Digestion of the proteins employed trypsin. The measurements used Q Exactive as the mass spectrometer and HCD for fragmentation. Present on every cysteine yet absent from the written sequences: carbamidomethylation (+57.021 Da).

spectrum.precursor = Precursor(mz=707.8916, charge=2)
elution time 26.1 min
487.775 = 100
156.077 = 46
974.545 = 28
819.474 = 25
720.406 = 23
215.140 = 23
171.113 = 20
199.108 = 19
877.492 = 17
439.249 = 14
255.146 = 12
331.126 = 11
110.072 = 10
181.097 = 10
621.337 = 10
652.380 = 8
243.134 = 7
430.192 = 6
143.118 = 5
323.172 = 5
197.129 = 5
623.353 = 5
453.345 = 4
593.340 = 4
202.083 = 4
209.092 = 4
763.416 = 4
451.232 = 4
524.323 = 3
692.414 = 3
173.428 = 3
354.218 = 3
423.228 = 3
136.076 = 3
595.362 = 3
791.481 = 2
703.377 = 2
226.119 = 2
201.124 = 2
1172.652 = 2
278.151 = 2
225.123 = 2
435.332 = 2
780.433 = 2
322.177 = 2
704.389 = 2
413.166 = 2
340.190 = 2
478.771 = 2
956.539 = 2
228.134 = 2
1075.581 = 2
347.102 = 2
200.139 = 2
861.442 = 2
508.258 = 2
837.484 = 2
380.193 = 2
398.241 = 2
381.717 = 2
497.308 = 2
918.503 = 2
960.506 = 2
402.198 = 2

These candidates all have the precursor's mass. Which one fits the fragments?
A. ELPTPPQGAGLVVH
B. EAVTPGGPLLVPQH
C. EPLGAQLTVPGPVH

A, namely ELPTPPQGAGLVVH.

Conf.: 99%
Annotated peaks: 110.072 -> imm. H | 143.118 -> int(GL-CO) | 156.077 -> y1 | 171.113 -> int(GL) | 181.097 -> int(PT-H2O) | 199.108 -> int(PT) | 215.140 -> a2 | 225.123 -> b2-H2O | 226.119 -> int(PQ) | 243.134 -> b2 | 255.146 -> y2 | 322.177 -> b3-H2O | 323.172 -> int(PPQ) | 340.190 -> b3 | 354.218 -> y3 | 380.193 -> int(PPQG) | 423.228 -> b4-H2O | 439.249 -> y9^2 | 451.232 -> int(PPQGA) | 487.775 -> y10^2 | 524.323 -> y5 | 595.362 -> y6 | 652.380 -> y7 | 763.416 -> y8-NH3 | 780.433 -> y8 | 877.492 -> y9 | 974.545 -> y10 | 1075.581 -> y11 | 1172.652 -> y12